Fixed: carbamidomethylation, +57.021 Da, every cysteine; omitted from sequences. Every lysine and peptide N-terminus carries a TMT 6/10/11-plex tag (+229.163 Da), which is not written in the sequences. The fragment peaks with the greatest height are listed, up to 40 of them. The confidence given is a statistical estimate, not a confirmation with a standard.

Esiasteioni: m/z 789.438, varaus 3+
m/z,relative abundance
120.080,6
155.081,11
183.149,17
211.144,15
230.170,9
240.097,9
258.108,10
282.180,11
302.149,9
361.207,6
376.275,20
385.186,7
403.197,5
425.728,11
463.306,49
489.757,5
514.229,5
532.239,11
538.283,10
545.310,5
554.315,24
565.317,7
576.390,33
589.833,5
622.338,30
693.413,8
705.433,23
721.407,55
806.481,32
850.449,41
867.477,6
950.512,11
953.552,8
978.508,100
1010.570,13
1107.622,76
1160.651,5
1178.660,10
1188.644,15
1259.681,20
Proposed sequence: TSFGVEQPLAPGFTEISK
Confidence: secure
Mods: only the fixed ones
Elemental formula: C103[13C]8H174N22[15N]2O32
Calculated mass: 2365.2935 Da
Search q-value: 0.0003
Observed mass: 2365.292 Da
Order not fixed by the main ion series: T1-F3, P8-L9
Marked peaks: Imm-F (120.080); internal-PG (155.081); internal-PL-28 (183.149); internal-PL (211.144); cleaved tag (230.170); internal-EQ-18 (240.097); internal-EQ (258.108); internal-PLA (282.180); internal-PGF (302.149); y1 (376.275); internal-PGFT (403.197); y2 (463.306); internal-PGFTE (532.239); y8-18^2+ (545.310); y8^2+ (554.315); b3 (565.317); y3 (576.390); y9^2+ (589.833); b4 (622.338); a5 (693.413); y4 (705.433); b5 (721.407); y5 (806.481); b6 (850.449); a7 (950.512); y6 (953.552); b7 (978.508); y7 (1010.570); y8 (1107.622); y9-18 (1160.651); y9 (1178.660); b9 (1188.644); b10 (1259.681)

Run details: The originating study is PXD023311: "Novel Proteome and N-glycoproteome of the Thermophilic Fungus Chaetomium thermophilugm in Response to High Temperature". This sample is of Thermochaetoides thermophila origin. Sample conditions: strain: CGMCC 3.17990; material: mycelium; medium: CCM medium; time: 3 days growth; temperature: 30, 50 and 55 °C mixed in one TMT set; fraction: 7. Digested with trypsin. The peptide ions were fragmented by HCD; the mass spectrometer was Q Exactive Plus.